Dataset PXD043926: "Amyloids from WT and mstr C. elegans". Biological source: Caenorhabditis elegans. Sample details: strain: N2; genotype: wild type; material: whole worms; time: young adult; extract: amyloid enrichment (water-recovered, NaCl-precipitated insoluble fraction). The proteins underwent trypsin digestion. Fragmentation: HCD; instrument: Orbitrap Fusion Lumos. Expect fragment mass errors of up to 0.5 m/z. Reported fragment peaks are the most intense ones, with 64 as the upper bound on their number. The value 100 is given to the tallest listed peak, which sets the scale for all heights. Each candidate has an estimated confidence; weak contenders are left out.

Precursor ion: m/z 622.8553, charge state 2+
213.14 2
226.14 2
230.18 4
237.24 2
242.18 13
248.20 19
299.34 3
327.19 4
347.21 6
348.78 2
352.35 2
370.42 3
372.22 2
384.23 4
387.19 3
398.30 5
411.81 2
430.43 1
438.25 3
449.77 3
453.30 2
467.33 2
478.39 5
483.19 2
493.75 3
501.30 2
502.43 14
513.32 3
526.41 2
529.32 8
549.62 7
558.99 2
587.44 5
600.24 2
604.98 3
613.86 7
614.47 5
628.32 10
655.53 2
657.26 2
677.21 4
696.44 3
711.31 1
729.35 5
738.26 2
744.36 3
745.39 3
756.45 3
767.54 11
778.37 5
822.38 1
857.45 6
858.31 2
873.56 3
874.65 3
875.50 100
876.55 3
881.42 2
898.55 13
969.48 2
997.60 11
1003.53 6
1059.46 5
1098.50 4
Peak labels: y2 +TK at 248.20, y3 +V at 347.21, y4 +M at 478.39, y7 +TQA at 778.37, y8 +P at 875.50, y8 2+ at 438.25, y9 +K at 1003.53, y9 2+ at 502.43, y11 2+ +GL at 587.44, b3 +AGL at 242.18, b4 +K at 370.42, b5 +P at 467.33, b7 +TQ at 696.44, b8 +A at 767.54, b9 +M at 898.55, b10 +V at 997.60, y2-H2O at 230.18, y8-H2O at 857.45, precursor-H2O 2+ at 613.86, y8-H2O M+1 at 858.31, y8 M+1 at 876.55
What it could be:
- AGLKPTQAMVTK (secure)
Formula: C54H97N15O16S
Share of listed intensity explained: 65%
Cleavages seen: 8 of 11
Measured neutral mass: 1243.696 Da
Cleavage: one end was not made by the enzyme